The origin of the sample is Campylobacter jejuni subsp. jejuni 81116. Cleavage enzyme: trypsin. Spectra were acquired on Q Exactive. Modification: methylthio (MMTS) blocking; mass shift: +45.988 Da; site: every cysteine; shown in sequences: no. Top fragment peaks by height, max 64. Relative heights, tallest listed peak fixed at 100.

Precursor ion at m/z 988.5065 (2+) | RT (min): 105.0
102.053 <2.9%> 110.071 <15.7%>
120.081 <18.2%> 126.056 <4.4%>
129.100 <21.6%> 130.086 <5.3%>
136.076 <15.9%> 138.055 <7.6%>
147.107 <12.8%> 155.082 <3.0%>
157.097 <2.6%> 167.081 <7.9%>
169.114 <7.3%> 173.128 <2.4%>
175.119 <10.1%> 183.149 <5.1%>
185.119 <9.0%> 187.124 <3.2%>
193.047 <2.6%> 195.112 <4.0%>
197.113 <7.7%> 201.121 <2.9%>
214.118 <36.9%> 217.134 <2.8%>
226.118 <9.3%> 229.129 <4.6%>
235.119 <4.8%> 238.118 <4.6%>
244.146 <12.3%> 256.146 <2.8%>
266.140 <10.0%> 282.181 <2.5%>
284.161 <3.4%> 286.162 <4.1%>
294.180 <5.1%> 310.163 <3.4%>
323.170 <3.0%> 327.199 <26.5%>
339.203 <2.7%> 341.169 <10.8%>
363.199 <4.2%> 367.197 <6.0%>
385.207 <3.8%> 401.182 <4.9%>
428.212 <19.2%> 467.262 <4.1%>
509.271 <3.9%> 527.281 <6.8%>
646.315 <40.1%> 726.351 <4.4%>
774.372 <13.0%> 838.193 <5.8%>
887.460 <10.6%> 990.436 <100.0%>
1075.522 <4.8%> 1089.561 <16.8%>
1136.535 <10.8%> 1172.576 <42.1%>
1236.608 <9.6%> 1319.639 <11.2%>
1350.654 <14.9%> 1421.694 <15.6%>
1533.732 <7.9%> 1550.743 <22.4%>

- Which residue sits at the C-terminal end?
  Arginine, symbol R.

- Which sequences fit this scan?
  VNLVEANFTTLQPGESTR, probability 99%

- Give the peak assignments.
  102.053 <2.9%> [?] 110.071 <15.7%> [?]
120.081 <18.2%> [imm(F)] 126.056 <4.4%> [?]
129.100 <21.6%> [?] 130.086 <5.3%> [?]
136.076 <15.9%> [?] 138.055 <7.6%> [?]
147.107 <12.8%> [?] 155.082 <3.0%> [?]
157.097 <2.6%> [?] 167.081 <7.9%> [?]
169.114 <7.3%> [?] 173.128 <2.4%> [?]
175.119 <10.1%> [y1] 183.149 <5.1%> [?]
185.119 <9.0%> [?] 187.124 <3.2%> [?]
193.047 <2.6%> [?] 195.112 <4.0%> [?]
197.113 <7.7%> [?] 201.121 <2.9%> [?]
214.118 <36.9%> [b2] 217.134 <2.8%> [?]
226.118 <9.3%> [?] 229.129 <4.6%> [?]
235.119 <4.8%> [?] 238.118 <4.6%> [?]
244.146 <12.3%> [?] 256.146 <2.8%> [?]
266.140 <10.0%> [?] 282.181 <2.5%> [?]
284.161 <3.4%> [?] 286.162 <4.1%> [?]
294.180 <5.1%> [?] 310.163 <3.4%> [?]
323.170 <3.0%> [?] 327.199 <26.5%> [b3]
339.203 <2.7%> [int LQP] 341.169 <10.8%> [?]
363.199 <4.2%> [y3] 367.197 <6.0%> [?]
385.207 <3.8%> [?] 401.182 <4.9%> [?]
428.212 <19.2%> [?] 467.262 <4.1%> [?]
509.271 <3.9%> [?] 527.281 <6.8%> [?]
646.315 <40.1%> [y6] 726.351 <4.4%> [?]
774.372 <13.0%> [y7] 838.193 <5.8%> [?]
887.460 <10.6%> [b8] 990.436 <100.0%> [?]
1075.522 <4.8%> [?] 1089.561 <16.8%> [b10]
1136.535 <10.8%> [?] 1172.576 <42.1%> [?]
1236.608 <9.6%> [y11] 1319.639 <11.2%> [?]
1350.654 <14.9%> [y12] 1421.694 <15.6%> [y13]
1533.732 <7.9%> [y14-NH3] 1550.743 <22.4%> [y14]

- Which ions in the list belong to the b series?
  b2, b3, b8 and b10.